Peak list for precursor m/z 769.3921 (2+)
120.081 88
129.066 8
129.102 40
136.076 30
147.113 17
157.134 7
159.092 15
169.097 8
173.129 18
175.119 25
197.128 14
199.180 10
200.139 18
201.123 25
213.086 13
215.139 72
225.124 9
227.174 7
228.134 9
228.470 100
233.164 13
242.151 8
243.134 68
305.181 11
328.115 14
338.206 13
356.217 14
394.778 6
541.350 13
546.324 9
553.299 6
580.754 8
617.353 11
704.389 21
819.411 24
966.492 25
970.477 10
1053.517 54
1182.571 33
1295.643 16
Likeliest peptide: ELLESFDSALQSAK
Match confidence: confident
Theoretical neutral mass: 1536.7672 Da
Error: +1.6 ppm
Backbone bonds with an ion: 10 of 13
Order not shown by the fragments: E1-L2, L10-Q11, S12-A13
Annotated peaks:
120.081 88 imm F
129.066 8 none
129.102 40 y1-H2O
136.076 30 none
147.113 17 y1
157.134 7 none
159.092 15 none
169.097 8 none
173.129 18 none
175.119 25 none
197.128 14 none
199.180 10 int(LL-CO)
200.139 18 y2-H2O
201.123 25 y2-NH3
213.086 13 none
215.139 72 a2
225.124 9 b2-H2O
227.174 7 int(LL)
228.134 9 none
228.470 100 none
233.164 13 none
242.151 8 int(LQ)
243.134 68 b2
305.181 11 y3
328.115 14 none
338.206 13 b3-H2O
356.217 14 b3
394.778 6 none
541.350 13 none
546.324 9 y5
553.299 6 none
580.754 8 none
617.353 11 y6
704.389 21 y7
819.411 24 y8
966.492 25 y9
970.477 10 none
1053.517 54 y10
1182.571 33 y11
1295.643 16 y12

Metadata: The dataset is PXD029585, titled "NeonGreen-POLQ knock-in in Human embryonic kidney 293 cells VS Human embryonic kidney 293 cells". organism=Homo sapiens. The sample: strain: HEK-293T; material: nuclear extract; extract: mNeonGreen-Trap immunoprecipitation. The digestion used trypsin. The mass spectrometer used was Orbitrap Exploris 480, with HCD as the fragmentation method.